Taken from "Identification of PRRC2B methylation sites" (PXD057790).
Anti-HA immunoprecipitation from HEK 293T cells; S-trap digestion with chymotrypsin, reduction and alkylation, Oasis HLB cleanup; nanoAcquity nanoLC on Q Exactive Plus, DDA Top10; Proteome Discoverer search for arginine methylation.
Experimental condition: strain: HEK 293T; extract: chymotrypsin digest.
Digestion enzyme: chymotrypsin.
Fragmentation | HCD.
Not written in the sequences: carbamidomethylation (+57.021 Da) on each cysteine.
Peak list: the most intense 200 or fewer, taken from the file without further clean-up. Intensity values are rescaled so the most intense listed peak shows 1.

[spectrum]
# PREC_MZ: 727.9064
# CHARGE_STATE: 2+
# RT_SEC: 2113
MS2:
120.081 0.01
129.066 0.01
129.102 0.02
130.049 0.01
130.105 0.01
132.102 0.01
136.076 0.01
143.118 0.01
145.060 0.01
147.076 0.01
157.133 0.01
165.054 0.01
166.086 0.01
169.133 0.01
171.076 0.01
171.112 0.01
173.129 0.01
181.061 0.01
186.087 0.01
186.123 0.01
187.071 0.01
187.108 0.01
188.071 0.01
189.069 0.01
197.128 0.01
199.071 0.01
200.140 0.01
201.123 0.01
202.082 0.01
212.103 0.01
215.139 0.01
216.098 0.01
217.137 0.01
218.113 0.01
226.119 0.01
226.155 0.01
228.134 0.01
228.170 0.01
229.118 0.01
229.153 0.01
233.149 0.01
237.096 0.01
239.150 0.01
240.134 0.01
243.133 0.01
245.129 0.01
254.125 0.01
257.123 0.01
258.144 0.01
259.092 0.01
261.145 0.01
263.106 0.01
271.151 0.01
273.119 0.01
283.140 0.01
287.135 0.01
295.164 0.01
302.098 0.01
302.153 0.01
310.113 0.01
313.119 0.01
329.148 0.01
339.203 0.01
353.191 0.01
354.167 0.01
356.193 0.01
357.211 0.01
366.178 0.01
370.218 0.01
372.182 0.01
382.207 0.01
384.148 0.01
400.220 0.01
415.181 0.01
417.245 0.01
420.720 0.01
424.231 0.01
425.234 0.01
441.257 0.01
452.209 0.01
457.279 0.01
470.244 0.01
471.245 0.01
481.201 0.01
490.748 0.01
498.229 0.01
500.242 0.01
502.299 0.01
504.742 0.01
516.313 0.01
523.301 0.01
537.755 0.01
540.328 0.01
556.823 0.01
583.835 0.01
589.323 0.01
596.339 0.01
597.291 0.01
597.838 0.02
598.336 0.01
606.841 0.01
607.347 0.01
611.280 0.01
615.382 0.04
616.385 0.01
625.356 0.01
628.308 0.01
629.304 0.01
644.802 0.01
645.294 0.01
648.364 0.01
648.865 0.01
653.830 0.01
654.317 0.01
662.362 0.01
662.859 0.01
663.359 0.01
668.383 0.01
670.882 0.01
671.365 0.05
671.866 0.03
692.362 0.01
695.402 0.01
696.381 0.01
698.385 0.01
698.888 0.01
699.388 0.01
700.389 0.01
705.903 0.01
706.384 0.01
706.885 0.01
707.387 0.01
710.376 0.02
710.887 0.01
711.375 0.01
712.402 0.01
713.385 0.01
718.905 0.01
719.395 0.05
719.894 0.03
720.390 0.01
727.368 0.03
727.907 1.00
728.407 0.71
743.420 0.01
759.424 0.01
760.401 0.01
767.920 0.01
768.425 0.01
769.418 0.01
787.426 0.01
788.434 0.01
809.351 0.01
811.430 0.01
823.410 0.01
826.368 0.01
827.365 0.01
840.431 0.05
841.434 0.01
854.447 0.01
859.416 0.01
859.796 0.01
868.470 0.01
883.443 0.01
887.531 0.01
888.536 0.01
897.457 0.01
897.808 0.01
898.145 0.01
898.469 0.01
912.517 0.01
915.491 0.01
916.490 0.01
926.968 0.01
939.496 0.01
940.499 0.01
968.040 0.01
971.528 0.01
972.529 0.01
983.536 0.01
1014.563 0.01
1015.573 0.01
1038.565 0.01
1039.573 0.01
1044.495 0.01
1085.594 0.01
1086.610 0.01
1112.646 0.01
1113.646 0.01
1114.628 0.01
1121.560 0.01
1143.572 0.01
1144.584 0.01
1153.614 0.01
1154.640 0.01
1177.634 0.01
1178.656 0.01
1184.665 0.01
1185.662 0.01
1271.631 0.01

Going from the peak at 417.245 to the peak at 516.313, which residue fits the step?
Gap 99.068: valine (V), residue mass 99.068.

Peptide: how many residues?
Residue count: 13.

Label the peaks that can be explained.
[(132.102, "y1"), (261.145, "y2"), (417.245, "y3"), (516.313, "y4"), (615.382, "y5"), (787.426, "y7"), (915.491, "y8"), (1014.563, "y9"), (1085.594, "y10"), (1184.665, "y11"), (670.882, "y12^2"), (271.151, "b2"), (370.218, "b3"), (441.257, "b4"), (540.328, "b5"), (668.383, "b6"), (840.431, "b8"), (420.720, "b8^2"), (939.496, "b9"), (1038.565, "b10"), (597.838, "b11^2"), (662.362, "b12^2"), (243.133, "y2-H2O"), (400.220, "y3-NH3"), (712.402, "y6-H2O"), (713.385, "y6-NH3"), (769.418, "y7-H2O"), (898.469, "y8-NH3"), (583.835, "y11-H2O^2"), (254.125, "b2-NH3"), (353.191, "b3-NH3"), (424.231, "b4-NH3"), (523.301, "b5-NH3"), (823.410, "b8-NH3"), (1177.634, "b11-NH3"), (589.323, "b11-NH3^2"), (718.905, "parent-H2O^2"), (719.395, "parent-NH3^2"), (727.907, "parent^2"), (143.118, "internal-VA-CO"), (171.112, "internal-VA"), (186.087, "internal-QG"), (200.140, "internal-VQ-CO"), (228.134, "internal-VQ"), (356.193, "internal-AVQG"), (425.234, "b4-NH3 13C"), (598.336, "b11^2 13C"), (616.385, "y5 13C"), (662.859, "b12^2 13C"), (663.359, "b12^2 13C2"), (719.894, "parent-NH3^2 13C"), (720.390, "parent-NH3^2 13C2"), (728.407, "parent^2 13C"), (788.434, "y7 13C"), (841.434, "b8 13C"), (916.490, "y8 13C"), (940.499, "b9 13C"), (1015.573, "y9 13C"), (1039.573, "b10 13C"), (1185.662, "y11 13C")]

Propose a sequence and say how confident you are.
NRVAVQGDVVREL
Match probability: 99%